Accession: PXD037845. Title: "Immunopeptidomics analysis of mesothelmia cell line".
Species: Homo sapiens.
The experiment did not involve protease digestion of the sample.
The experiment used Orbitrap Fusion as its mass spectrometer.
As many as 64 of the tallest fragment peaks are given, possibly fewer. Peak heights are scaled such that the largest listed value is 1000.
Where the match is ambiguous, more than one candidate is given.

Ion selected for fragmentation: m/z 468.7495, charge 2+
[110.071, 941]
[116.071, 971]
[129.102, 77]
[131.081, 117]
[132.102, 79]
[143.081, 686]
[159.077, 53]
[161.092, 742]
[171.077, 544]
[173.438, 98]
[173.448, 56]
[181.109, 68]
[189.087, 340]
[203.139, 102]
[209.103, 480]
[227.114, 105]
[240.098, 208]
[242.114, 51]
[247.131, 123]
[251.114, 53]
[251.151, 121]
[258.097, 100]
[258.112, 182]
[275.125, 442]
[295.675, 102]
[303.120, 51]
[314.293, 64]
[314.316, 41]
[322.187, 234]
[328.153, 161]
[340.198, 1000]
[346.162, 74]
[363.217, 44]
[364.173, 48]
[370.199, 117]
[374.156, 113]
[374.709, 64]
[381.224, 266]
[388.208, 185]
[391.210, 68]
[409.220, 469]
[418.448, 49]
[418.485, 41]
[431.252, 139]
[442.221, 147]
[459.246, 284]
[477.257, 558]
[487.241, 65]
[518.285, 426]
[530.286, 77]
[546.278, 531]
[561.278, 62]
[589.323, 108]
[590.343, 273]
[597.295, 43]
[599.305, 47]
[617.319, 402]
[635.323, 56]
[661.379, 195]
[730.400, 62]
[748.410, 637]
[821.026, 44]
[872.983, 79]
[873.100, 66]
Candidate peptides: {"STSALHHAL": 0.99}
Precursor error: +2.1 ppm
Matched intensity: 60%
Bond coverage: 7 of 8
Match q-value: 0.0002
Protein: Myomegalin (PDE4DIP, Q5VU43)
Protein positions: 2236-2244
Species: Homo sapiens
Measured neutral mass: 935.484 Da
Assignments: y1 (132.102) | y2 (203.139) | y3 (340.198) | y4 (477.257) | y5 (590.343) | y5^2+ (295.675) | y6 (661.379) | y7 (748.410) | y7^2+ (374.709) | b2 (189.087) | b6 (597.295) | y3-H2O (322.187) | y4-H2O (459.246) | y7-H2O (730.400) | b2-H2O (171.077) | b3-H2O (258.112) | a2 (161.092) | int(SA-CO) (131.081) | int(SA) (159.077) | int(HA-CO) (181.109) | int(HA) (209.103) | int(HH-CO) (247.131) | int(LH) (251.151) | int(HH) (275.125) | int(HHA) (346.162) | int(LHH) (388.208) | int(SALH) (409.220) | immonium H (110.071)